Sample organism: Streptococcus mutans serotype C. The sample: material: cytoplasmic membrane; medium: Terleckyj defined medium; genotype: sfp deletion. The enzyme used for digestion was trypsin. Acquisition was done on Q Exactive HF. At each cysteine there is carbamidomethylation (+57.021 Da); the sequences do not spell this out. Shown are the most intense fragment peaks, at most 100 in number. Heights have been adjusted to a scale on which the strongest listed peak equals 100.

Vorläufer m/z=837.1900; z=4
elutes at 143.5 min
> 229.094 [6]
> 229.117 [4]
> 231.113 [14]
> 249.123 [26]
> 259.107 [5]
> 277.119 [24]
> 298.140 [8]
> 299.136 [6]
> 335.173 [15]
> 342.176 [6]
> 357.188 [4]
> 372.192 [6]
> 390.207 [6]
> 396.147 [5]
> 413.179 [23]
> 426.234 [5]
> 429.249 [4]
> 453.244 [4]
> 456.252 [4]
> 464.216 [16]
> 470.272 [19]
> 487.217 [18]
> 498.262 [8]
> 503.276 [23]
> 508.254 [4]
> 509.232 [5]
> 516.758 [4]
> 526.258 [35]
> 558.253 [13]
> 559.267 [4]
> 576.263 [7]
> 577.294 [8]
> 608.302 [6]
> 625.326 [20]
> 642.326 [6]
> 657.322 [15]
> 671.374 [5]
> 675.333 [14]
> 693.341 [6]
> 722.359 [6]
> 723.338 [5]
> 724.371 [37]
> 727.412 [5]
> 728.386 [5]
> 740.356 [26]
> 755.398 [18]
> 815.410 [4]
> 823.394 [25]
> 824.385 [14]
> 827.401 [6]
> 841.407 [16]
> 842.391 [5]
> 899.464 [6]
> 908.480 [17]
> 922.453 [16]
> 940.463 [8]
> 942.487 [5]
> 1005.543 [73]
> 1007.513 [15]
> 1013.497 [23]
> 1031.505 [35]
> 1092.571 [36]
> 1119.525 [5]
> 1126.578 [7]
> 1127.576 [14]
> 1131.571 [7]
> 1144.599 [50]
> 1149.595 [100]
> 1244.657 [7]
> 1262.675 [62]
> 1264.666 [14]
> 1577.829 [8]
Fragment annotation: 229.094 (internal NN); 229.117 (internal ID); 249.123 (a2); 259.107 (b2-H2O); 277.119 (b2); 299.136 (internal PSN); 335.173 (y3); 342.176 (internal NNI); 357.188 (internal KNN); 372.192 (b3-H2O); 390.207 (b3); 413.179 (internal PSNN); 429.249 (internal PALF); 456.252 (internal VKNN); 464.216 (y4); 470.272 (internal KNNI); 487.217 (b4-H2O); 503.276 (y9^2+); 526.258 (internal PSNNL); 558.253 (b5-H2O); 576.263 (b5); 577.294 (y5); 625.326 (internal PSNNLV); 657.322 (b6-H2O); 671.374 (internal PALFLE); 675.333 (b6); 724.371 (y6); 899.464 (b8-H2O); 908.480 (y8); 942.487 (b17^2+); 1005.543 (y9); 1013.497 (b9-H2O); 1031.505 (b9); 1092.571 (y10); 1126.578 (b10-H2O); 1127.576 (b21^2+); 1131.571 (y11-H2O); 1144.599 (b10); 1149.595 (y11); 1244.657 (y12-H2O); 1262.675 (y12); 1577.829 (y15)
Proposed peptides:
- EFIDAVKNNIPSNNLVDTVIGSPALFLEGMK, confident, 99%
Mods: none | Chemical formula: C150H241N37O47S | Precursor mass error: -0.5 ppm | Explained intensity: 75% | Protein's organism: Streptococcus mutans | Measured neutral mass: 3344.731 Da | Residues whose order the peaks leave open: E1-F2, D4-A5, K7-N9, P11-V16, T18-V19, A24-L25, G29-K31